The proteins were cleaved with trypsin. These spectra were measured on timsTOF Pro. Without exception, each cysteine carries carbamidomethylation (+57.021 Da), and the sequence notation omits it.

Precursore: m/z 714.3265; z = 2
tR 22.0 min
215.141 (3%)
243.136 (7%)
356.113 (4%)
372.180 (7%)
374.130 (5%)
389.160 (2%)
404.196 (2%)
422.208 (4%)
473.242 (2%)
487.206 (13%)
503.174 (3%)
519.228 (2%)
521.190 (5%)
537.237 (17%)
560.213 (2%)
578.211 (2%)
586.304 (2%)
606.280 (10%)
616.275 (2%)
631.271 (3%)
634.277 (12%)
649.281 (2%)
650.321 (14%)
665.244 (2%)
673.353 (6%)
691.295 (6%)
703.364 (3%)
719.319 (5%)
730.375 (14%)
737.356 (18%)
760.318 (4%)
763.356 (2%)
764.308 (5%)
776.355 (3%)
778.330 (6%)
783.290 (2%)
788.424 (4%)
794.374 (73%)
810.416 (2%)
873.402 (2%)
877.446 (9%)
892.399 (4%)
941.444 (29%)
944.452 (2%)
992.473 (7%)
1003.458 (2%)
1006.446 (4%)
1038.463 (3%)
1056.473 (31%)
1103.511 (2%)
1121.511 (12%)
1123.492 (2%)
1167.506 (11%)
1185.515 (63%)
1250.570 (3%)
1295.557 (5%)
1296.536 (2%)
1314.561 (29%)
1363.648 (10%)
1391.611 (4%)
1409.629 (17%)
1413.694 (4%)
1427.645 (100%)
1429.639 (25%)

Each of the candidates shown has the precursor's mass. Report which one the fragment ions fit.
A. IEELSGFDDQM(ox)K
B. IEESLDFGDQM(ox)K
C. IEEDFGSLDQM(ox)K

The answer is IEEDFGSLDQM(ox)K, option C.

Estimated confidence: 99%
Assignments:
a2	215.141
b2	243.136
b3	372.180
y3-H2O	404.196
y3	422.208
y4-CH4SO	473.242
b4	487.206
y4-H2O	519.228
internal EEDF	521.190
y4	537.237
a5	606.280
b5	634.277
y5	650.321
y6-CH4SO	673.353
b6	691.295
y7-CH4SO	730.375
y6	737.356
b7-H2O	760.318
b7	778.330
y7	794.374
b8-H2O	873.402
y8-CH4SO	877.446
y8	941.444
y9-CH4SO	992.473
b9	1006.446
y9-H2O	1038.463
y9	1056.473
y10-CH4SO	1121.511
y10-H2O	1167.506
y10	1185.515
y11-H2O	1296.536
y11	1314.561
precursor	1427.645